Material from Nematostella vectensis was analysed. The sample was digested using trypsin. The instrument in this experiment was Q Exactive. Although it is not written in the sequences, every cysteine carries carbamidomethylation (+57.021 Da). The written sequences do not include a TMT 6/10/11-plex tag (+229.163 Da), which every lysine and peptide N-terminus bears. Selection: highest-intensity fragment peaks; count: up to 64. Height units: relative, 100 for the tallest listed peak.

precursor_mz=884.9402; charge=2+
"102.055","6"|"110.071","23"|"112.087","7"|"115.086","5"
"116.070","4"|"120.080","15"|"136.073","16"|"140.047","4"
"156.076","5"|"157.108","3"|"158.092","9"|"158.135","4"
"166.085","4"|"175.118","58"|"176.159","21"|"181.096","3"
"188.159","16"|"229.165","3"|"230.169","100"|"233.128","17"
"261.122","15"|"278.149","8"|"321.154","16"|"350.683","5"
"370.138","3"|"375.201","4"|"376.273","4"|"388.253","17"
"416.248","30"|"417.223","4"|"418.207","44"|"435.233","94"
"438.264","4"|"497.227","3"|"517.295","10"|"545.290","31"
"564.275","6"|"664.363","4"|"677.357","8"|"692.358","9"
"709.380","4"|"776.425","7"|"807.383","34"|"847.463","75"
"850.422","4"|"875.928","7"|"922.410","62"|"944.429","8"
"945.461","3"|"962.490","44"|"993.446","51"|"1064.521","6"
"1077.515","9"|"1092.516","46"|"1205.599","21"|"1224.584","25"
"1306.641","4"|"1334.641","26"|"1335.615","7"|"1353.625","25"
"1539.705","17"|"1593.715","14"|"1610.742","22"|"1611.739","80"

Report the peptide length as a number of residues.
Residues: 12.

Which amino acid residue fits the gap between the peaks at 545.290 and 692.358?
The two peaks differ by 147.068; this matches phenylalanine (F), residue mass 147.068.

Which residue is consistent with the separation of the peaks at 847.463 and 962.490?
The observed gap, 115.027, agrees with the residue mass of aspartate (D), 115.027.

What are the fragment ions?
175.118: y1 | 435.233: y3 | 564.275: y4 | 677.357: y5 | 776.425: y6 | 847.463: y7 | 962.490: y8 | 1077.515: y9 | 1224.584: y10 | 1353.625: y11 | 416.248: b1 | 545.290: b2 | 692.358: b3 | 807.383: b4 | 922.410: b5 | 993.446: b6 | 1092.516: b7 | 1205.599: b8 | 1334.641: b9 | 157.108: y1-H2O | 158.092: y1-NH3 | 321.154: y2-NH3 | 417.223: y3-H2O | 418.207: y3-NH3 | 945.461: y8-NH3 | 1335.615: y11-H2O | 388.253: a1 | 517.295: a2 | 664.363: a3 | 1064.521: a7 | 1306.641: a9 | 875.928: precursor-H2O(2+) | 233.128: internal PY-CO | 261.122: internal PY | 102.055: imm. E | 112.087: imm. R-NH3 | 120.080: imm. F | 136.073: imm. Y | 230.169: cleaved tag

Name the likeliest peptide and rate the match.
WEFDDAVLEPYR, 99%

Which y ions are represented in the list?
y1, y3, y4, y5, y6, y7, y8, y9, y10 and y11.

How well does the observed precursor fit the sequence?
Expected m/z 884.9408; deviation -0.7 ppm.

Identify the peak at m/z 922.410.
The peak at m/z 922.410 is the ion b5, which here means the first 5 residues (WEFDD), charge 1+.

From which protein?
Protein BCCIP homolog (NEMVEDRAFT_v1g81518, A7RGT4), residues 239 to 250.